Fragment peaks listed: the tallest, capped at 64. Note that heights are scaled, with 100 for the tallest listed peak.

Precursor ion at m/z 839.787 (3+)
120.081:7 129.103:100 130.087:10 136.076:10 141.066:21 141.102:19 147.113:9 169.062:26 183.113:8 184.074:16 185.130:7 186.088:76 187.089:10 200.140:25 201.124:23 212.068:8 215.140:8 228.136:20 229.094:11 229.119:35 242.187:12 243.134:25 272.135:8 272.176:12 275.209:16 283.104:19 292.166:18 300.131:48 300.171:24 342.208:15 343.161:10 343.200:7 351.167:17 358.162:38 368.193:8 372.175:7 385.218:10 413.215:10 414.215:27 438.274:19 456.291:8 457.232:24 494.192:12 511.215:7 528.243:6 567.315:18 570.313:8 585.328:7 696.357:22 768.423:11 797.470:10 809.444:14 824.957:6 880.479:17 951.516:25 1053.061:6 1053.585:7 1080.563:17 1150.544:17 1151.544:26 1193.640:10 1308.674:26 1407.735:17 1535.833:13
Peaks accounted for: y1 at 147.113, y2 at 275.209, y3 at 438.274, y4 at 567.315, y5 at 696.357, y6 at 809.444, y7 at 880.479, y8 at 951.516, y9 at 1080.563, y10 at 1193.640, y11 at 1308.674, y12 at 1407.735, y13 at 1535.833, y13^2+ at 768.423, y14^2+ at 824.957, y18^2+ at 1053.061, b2 at 186.088, b3 at 300.131, b4 at 413.215, b5 at 528.243, y1-H2O at 129.103, y1-NH3 at 130.087, b2-NH3 at 169.062, b3-NH3 at 283.104, b5-NH3 at 511.215, a3 at 272.135, a4 at 385.218, internal-AI at 185.130, internal-NL-CO at 200.140, internal-LD-CO at 201.124, internal-LE-CO at 215.140, internal-NL at 228.136, internal-NN at 229.094, internal-LD at 229.119, internal-IK at 242.187, internal-LE at 243.134, internal-YK at 292.166, internal-NLD at 343.161, internal-KVD at 343.200, internal-DLE at 358.162, internal-IEE at 372.175, internal-DLEV at 457.232, immonium Y at 136.076, b2 M+1 at 187.089
First choice: ANNLDLEVIKVDLEAAIEEYKK
Match probability: 99%
Chemical formula: C112H185N27O38
Intensity explained: 76%
Backbone bonds with an ion: 18 of 21
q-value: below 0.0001
Protein: Elongation factor 1-gamma (NCU03826, Q7S7R7)
Species: Neurospora crassa
Observed mass: 2516.339 Da

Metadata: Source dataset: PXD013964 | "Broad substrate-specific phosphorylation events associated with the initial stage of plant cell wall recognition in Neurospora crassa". In terms of species, the sample is from Neurospora crassa. Mycelia lysed, reduced, alkylated, trypsin digested, C18 desalted; 200 µg peptides enriched for phosphopeptides by Fe3+-NTA IMAC; label-free LC-MS/MS on Q Exactive (HF) for global and phospho-proteome. Sample details: strain: FGSC 2489; genotype: wild type; medium: Vogel's salts, pre-grown on 2% sucrose; treatment: D-xylose; dose: 2 mM; time: 2 minute. Enzymatic digestion was performed using trypsin.